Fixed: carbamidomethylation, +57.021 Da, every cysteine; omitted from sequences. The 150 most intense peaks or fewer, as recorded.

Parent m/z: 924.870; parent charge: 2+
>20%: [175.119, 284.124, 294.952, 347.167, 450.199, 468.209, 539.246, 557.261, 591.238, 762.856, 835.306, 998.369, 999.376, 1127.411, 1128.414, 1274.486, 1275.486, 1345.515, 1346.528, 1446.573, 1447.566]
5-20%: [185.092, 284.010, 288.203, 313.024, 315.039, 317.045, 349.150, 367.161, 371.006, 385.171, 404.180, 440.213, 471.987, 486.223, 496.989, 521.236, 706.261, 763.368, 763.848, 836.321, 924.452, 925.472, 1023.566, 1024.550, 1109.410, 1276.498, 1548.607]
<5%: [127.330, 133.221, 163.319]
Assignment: EATTTAFEYEDEDGDR - firm
Modifications: none; Calculated mass: 1847.7333 Da; Intensity explained: 66%; Bond coverage: 10 of 15; Protein's organism: Homo sapiens; Residues whose order the peaks leave open: E1-T4, E12-D13, G14-D15
Marked peaks: 1274.486 y10, 998.369 y8, 1275.486 y10 M+1, 1345.515 y11, 1127.411 y9, 347.167 y3, 1446.573 y12, 1128.414 y9 M+1, 1346.528 y11 M+1, 835.306 y7, 999.376 y8 M+1, 175.119 y1, 284.124 b3-H2O, 557.261 b6-H2O, 1447.566 y12 M+1, 591.238 y5, 706.261 y6, 385.171 b4-H2O, 1109.410 y9-H2O, 1276.498 y10 M+2, 486.223 b5-H2O

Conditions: This sample is of Homo sapiens origin. For these spectra the fragmentation method was HCD.